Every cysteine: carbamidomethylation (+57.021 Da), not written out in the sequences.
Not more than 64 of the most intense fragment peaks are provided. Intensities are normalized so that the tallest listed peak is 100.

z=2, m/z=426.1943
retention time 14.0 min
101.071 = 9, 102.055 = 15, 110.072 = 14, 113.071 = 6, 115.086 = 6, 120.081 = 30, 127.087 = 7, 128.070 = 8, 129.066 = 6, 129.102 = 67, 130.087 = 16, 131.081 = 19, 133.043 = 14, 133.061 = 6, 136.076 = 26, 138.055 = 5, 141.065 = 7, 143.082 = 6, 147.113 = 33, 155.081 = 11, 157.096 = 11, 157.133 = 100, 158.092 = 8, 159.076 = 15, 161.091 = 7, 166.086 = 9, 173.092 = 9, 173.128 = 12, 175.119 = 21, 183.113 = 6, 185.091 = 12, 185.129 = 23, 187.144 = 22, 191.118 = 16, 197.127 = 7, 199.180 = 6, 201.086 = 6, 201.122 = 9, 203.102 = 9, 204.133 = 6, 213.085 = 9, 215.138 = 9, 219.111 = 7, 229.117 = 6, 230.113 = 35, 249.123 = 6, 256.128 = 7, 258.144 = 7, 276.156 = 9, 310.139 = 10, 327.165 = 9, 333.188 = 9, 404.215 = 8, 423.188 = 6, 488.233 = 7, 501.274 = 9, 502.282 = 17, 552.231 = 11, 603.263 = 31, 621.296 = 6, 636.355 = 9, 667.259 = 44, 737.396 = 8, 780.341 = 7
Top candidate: ALDEM[Oxidation]EK (99%)
Modified residues: oxidation on M5
Chemical formula: C34H58N8O15S
Calculated mass: 850.3742 Da
Precursor mass error: -0.2 ppm
Explained intensity: 41%
Backbone bonds with an ion: 6 of 6
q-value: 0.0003
Protein match: Paraspeckle component 1 (PSPC1, Q8WXF1)
Organism: Homo sapiens
Neutral mass: 850.374 Da
Residues whose order the peaks leave open: none
Peak assignments: imm E = 102.055, y1-H2O = 129.102, y1-NH3 = 130.087, y1 = 147.113, a2 = 157.133, b2 = 185.129, y2-H2O = 258.144, y2 = 276.156, y3 = 423.188, y4-CH4SO = 488.233, y4 = 552.231, y5-CH4SO = 603.263, y5 = 667.259, y6 = 780.341

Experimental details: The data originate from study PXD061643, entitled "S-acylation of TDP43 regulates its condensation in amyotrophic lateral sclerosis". The sample material stems from Homo sapiens. Sample details: strain: SH-SY5Y; material: cells; genotype: TurboID-TDP43 wild type; extract: streptavidin pull-down. Proteolytic enzyme: trypsin. Which instrument and fragmentation? Q Exactive and HCD.